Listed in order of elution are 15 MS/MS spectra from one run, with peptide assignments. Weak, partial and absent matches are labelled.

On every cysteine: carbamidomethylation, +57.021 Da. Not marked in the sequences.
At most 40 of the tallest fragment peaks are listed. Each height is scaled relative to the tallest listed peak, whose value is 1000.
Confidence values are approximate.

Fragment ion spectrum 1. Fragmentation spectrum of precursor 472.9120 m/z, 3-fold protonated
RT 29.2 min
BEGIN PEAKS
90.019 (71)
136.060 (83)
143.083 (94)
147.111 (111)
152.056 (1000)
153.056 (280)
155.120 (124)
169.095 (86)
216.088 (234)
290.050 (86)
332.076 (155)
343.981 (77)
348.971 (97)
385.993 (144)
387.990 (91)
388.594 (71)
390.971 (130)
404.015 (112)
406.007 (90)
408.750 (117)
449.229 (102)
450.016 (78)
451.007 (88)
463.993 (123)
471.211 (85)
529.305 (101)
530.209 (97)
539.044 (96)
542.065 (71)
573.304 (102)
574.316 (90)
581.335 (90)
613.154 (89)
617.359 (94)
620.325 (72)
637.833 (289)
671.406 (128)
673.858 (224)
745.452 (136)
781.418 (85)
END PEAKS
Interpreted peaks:
147.111	y1 +K
617.359	y6
745.452	y7 +K
408.750	y8++ +A
573.304	y11++ +EEA
637.833	y12++ +E
143.083	b2 +AA
530.209	b5 +EEE
Proposed peptide: AAEEEAAKKAAEAK
Match confidence: fairly high
Chemical formula: C59H101N17O23
Cleavages seen: 7 of 13
Protein match: Srp40 C-terminal domain-containing protein (CHLRE_01g055400v5, A0A2K3E8B7)

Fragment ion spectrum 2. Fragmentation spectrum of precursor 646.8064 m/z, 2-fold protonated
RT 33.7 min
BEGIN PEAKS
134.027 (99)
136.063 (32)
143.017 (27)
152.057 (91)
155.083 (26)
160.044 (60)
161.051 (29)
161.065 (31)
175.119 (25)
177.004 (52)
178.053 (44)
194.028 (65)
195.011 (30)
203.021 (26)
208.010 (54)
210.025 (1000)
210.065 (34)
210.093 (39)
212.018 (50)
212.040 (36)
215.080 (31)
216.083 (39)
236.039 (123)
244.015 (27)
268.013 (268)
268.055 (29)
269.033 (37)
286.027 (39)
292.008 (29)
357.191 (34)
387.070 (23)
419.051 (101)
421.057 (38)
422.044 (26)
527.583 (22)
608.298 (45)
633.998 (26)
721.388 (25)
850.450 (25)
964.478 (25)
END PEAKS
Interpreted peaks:
175.119	y1 +R
608.298	y6
721.388	y7 +L
964.478	y9 +DQ
Proposed peptide: AGAEDQLASTSSR
Match confidence: medium

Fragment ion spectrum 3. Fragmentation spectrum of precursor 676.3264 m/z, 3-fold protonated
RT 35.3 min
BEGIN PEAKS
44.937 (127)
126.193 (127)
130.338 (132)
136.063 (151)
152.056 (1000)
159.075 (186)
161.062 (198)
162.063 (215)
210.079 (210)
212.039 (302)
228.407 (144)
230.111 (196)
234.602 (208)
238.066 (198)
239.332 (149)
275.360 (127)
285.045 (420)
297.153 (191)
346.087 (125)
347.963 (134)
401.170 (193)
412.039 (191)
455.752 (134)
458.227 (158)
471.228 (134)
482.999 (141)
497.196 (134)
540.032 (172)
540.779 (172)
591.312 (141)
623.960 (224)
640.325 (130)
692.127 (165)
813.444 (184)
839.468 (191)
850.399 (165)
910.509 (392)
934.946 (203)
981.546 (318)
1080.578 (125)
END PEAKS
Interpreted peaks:
813.444	y7
910.509	y8 +P
455.752	y8++
981.546	y9 +A
934.946	y18++
159.075	b2 +SA
230.111	b3 +A
Proposed peptide: SAAVDDGEATEAPPQGKEVR
Match confidence: fairly high
Chemical formula: C83H135N25O34
Cleavages seen: 5 of 19
Protein match: Uncharacterized protein (CHLRE_02g084600v5, A0A2K3E0T7)

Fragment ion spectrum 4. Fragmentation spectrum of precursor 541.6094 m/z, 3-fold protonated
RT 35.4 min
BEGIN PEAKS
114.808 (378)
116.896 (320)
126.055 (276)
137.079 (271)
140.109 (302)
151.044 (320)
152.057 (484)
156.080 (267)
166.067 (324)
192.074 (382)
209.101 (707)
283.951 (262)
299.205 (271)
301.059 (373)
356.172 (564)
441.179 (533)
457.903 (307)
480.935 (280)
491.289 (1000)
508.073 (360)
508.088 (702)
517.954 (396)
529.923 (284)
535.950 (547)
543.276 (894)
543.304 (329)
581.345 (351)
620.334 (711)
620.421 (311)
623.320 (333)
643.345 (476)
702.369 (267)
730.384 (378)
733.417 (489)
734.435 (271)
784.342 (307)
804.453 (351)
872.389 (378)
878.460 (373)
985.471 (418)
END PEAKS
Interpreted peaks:
491.289	y4
620.334	y5 +E
733.417	y6 +L
804.453	y7 +A
441.179	b4-H2O
872.389	b8-H2O
985.471	b9-H2O
Proposed peptide: ESNQMKTALESTKR
Match confidence: fairly high
Chemical formula: C65H115N21O25S
Cleavages seen: 4 of 13
Protein match: Uncharacterized protein (CHLRE_06g259100v5, A0A2K3DMK6)

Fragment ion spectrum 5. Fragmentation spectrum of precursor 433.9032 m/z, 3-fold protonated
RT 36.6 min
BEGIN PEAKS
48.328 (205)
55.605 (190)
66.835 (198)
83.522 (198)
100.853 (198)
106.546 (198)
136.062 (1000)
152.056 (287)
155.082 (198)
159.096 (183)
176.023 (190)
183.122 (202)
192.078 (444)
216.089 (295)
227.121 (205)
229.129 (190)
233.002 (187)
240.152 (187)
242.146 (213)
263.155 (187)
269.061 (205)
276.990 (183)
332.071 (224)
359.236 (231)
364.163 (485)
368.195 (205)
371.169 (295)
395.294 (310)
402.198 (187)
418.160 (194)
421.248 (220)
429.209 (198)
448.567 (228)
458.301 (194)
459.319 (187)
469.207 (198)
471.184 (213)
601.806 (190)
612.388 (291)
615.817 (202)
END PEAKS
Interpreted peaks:
359.236	y3 +ALR
458.301	y4 +V
612.388	y6 +GP
402.198	b4
Proposed peptide: KTDGAAGSGPVALR
Match confidence: low

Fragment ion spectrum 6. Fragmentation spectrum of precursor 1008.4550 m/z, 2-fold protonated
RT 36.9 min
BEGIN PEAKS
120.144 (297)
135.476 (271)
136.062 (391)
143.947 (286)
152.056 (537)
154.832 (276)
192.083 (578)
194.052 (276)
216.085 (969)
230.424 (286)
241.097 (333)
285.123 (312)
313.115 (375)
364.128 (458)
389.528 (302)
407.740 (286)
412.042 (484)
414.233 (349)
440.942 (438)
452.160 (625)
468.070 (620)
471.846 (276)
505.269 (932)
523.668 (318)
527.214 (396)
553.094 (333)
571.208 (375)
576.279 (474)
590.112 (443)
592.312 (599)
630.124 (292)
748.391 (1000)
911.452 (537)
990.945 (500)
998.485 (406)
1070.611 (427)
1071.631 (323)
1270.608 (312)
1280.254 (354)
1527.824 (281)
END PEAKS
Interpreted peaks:
505.269	y5
748.391	y8 +GVS
911.452	y9 +Y
998.485	y10 +S
1270.608	y14
313.115	b4-NH3
571.208	b7-NH3
Proposed peptide: NGTGSGNGTGSGASYGVSGSSVR
Match confidence: fairly high
Chemical formula: C78H126N28O35
Cleavages seen: 5 of 22
Protein match: Uncharacterized protein (CHLRE_06g259100v5, A0A2K3DMK6)

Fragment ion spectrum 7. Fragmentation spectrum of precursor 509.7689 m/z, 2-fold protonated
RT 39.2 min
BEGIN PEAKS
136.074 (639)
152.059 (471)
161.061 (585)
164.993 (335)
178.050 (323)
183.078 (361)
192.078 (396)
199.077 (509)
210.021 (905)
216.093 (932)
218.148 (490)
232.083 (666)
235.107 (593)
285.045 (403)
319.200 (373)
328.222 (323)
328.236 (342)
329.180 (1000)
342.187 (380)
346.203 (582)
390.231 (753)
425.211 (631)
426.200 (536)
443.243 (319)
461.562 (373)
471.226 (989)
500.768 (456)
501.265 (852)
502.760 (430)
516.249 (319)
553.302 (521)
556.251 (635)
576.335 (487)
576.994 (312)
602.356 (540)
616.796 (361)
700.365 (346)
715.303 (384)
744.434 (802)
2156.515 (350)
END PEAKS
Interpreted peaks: -
Proposed peptide: unknown

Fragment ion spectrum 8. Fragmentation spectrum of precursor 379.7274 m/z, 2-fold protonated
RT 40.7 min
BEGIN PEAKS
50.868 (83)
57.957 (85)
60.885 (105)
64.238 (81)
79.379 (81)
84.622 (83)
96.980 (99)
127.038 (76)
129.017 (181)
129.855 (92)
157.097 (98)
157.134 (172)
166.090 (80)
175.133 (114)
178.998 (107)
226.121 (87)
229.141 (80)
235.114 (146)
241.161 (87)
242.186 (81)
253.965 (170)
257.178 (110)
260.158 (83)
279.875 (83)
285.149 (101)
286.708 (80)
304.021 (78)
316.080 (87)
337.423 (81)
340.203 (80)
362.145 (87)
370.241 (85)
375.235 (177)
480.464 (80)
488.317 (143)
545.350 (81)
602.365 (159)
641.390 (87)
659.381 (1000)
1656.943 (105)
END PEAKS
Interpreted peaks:
375.235	y3 +LSR
488.317	y4 +I
602.365	y6 +GG
659.381	y7 +G
157.097	b2 +VG
Proposed peptide: VGGGILSR
Match confidence: fairly high
Chemical formula: C32H59N11O10
Cleavages seen: 4 of 7
Protein match: WD repeat-containing protein 75 second beta-propeller domain-containing protein (CHLRE_04g215350v5, A0A2K3DTS3)

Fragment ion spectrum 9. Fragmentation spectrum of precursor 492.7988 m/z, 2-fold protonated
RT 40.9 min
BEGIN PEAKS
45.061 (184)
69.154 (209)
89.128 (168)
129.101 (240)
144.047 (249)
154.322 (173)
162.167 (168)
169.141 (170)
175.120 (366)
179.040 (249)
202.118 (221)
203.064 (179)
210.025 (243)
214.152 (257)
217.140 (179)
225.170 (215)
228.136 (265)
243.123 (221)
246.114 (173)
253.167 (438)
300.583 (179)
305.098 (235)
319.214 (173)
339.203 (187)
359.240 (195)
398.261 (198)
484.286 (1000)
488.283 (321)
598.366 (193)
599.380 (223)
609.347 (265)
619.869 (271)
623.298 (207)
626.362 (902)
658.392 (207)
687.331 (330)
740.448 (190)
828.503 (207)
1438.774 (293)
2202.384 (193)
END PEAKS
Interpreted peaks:
175.120	y1 +R
359.240	y3 +IA
488.283	y4 +E
626.362	b5
253.167	b2-NH3
598.366	a5
484.286	precursor-NH3++
Proposed peptide: RLQVEIAR
Match confidence: medium

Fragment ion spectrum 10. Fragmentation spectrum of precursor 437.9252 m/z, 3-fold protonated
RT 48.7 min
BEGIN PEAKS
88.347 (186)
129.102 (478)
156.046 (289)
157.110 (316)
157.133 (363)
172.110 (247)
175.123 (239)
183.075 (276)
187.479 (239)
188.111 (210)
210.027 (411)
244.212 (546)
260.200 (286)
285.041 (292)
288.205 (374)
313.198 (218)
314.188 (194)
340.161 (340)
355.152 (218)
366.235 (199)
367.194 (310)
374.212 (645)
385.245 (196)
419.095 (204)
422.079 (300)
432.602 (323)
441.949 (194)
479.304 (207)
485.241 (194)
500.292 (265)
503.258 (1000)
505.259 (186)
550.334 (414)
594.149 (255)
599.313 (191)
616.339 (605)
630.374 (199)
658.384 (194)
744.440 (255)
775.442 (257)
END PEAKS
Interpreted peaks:
374.212	y3 +AQR
503.258	y4 +E
616.339	y5 +L
744.440	y6 +K
500.292	y9++ +ALA
485.241	y4-H2O
599.313	y5-NH3
183.075	b2-NH3
367.194	b4-NH3
479.304	b5-H2O
550.334	b6-H2O
172.110	a2
Proposed peptide: QALALAKLEAQR
Match confidence: fairly high
Chemical formula: C57H102N18O17
Cleavages seen: 5 of 11
Protein match: DEAD-box ATP-dependent RNA helicase 21 (CHLRE_13g592150v5, A0A2K3D159)

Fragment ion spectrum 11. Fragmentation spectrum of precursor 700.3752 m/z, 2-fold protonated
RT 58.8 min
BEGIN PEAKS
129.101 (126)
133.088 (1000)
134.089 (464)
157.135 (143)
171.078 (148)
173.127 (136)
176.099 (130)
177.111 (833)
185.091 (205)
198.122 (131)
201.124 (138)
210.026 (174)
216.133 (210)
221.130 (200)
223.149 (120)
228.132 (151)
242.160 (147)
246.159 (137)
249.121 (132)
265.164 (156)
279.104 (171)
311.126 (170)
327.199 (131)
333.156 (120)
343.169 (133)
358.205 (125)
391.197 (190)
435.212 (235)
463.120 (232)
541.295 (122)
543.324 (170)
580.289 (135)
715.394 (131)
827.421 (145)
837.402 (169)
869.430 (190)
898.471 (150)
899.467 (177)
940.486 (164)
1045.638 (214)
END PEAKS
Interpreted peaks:
827.421	y7
898.471	y8 +A
171.078	b2-H2O
Proposed peptide: STLSLATFTTTTR
Match confidence: low

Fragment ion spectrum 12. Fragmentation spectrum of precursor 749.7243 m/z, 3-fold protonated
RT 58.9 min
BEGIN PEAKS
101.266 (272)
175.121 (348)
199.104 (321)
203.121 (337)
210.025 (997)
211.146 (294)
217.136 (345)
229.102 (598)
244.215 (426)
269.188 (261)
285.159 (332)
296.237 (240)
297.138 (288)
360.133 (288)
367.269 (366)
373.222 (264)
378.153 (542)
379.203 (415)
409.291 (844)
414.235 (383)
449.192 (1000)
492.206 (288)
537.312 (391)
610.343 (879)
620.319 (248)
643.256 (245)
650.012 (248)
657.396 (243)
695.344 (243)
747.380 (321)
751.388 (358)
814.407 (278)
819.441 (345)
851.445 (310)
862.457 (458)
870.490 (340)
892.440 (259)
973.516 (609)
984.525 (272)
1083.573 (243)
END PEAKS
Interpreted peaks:
175.121	y1 +R
862.457	y7
851.445	y15++
973.516	y17++ +PF
Proposed peptide: GMIPFGVQHGTFLTTEEKVR
Match confidence: low

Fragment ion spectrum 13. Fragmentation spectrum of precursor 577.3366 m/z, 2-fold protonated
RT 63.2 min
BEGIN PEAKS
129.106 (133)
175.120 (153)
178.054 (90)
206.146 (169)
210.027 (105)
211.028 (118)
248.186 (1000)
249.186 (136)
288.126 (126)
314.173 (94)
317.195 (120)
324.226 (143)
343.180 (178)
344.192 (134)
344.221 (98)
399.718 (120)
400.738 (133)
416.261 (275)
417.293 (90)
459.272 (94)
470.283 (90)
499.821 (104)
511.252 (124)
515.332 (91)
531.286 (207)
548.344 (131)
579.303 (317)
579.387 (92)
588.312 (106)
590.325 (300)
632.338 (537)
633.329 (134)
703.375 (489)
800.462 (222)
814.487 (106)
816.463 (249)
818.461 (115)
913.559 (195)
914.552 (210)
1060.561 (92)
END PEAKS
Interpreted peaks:
175.120	y1 +R
317.195	y3 +AA
416.261	y4 +V
314.173	y6-NH3++
Proposed peptide: APNKVDLVAAR
Match confidence: low

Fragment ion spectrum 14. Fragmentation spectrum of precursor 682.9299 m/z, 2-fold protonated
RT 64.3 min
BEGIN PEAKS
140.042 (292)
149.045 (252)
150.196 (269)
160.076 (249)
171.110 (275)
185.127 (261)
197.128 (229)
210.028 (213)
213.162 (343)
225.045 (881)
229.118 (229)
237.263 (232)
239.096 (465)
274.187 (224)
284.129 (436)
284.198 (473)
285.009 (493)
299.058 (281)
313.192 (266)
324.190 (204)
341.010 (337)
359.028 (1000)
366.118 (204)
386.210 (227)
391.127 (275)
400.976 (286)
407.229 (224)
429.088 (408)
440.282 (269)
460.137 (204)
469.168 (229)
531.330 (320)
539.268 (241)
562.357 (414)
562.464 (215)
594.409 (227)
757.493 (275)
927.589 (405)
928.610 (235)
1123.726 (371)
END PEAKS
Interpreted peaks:
274.187	y2 +VR
531.330	y4 +KE
757.493	y6 +LL
927.589	y8 +VA
1123.726	y10 +PV
562.357	y10++
386.210	y3-NH3
Proposed peptide: LQPVVALLKEVR
Match confidence: medium

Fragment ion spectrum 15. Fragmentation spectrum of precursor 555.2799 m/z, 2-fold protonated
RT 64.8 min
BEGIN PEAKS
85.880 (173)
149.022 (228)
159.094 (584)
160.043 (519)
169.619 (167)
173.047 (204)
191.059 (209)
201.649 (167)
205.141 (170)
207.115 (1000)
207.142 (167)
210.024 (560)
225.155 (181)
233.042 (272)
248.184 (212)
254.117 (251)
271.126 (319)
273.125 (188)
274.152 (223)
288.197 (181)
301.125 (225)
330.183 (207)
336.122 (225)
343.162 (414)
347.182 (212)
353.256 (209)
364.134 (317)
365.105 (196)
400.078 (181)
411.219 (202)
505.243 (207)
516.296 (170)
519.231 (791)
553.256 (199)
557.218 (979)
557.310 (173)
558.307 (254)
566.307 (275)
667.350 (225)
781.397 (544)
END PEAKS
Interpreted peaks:
566.307	y4
667.350	y5 +T
781.397	y6 +N
159.094	immonium W
Proposed peptide: AAWNTLFMR
Match confidence: medium

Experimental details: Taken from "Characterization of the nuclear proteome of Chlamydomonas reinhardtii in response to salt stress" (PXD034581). Sample organism: Chlamydomonas reinhardtii. Peptides were generated by digestion with trypsin. Acquisition instrument: maXis.